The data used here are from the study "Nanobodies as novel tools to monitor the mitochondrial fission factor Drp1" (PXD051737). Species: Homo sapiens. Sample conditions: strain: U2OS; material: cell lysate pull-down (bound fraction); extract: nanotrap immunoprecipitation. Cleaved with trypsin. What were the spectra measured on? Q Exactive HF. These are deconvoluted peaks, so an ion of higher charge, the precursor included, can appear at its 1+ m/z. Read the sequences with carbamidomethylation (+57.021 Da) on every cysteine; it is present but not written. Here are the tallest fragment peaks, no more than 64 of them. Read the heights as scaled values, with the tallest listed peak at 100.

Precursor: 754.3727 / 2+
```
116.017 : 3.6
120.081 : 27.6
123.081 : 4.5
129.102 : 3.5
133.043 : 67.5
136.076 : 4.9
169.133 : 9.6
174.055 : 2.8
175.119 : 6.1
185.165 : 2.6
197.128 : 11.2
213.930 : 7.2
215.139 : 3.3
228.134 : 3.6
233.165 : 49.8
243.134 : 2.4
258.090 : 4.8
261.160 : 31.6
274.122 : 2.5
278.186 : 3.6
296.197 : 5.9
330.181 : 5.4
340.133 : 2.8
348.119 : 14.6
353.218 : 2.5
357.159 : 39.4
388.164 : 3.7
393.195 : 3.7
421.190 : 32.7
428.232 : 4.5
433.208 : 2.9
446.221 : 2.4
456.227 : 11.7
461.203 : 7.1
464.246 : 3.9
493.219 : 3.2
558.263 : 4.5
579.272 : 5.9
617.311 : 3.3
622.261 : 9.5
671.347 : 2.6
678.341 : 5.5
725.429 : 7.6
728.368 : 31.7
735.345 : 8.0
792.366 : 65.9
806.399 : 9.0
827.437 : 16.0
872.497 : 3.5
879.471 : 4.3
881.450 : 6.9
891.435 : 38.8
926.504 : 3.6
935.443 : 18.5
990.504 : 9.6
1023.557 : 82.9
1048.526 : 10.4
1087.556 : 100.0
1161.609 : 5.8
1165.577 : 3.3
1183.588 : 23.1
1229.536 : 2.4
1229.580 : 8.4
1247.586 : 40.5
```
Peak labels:
175.12 y1 +R
493.22 y4 +M[Oxidation]NG
622.26 y5 +E
735.35 y6 +L
792.37 y7 +G
891.44 y8 +V
446.22 y8^2
990.50 y9 +V
1087.56 y10 +P
1247.59 y11 +C
261.16 b2 +FI
421.19 b3 +C
617.31 b5 +PV
558.26 y5-CH4SO
671.35 y6-CH4SO
728.37 y7-CH4SO
827.44 y8-CH4SO
926.50 y9-CH4SO
1023.56 y10-CH4SO
1183.59 y11-CH4SO
1229.58 y11-H2O
233.17 a2
393.20 a3
169.13 PV-CO internal
197.13 PV internal
215.14 LE-CO internal
243.13 LE internal
258.09 CP internal
274.12 IC internal
296.20 PVV internal
353.22 PVVG internal
357.16 CPV internal
456.23 CPVV internal
120.08 immonium F
133.04 immonium C(cam)
Putative peptide: FICPVVGLEM[Oxidation]NGR [confident, 99%]
PTMs: oxidation on M10 | Formula: C65H106N18O19S2 | Mass error: -1.0 ppm | Share of listed intensity explained: 82% | Cleavages seen: 9 of 12 | Protein: Replication termination factor 2 (RTF2, Q9BY42)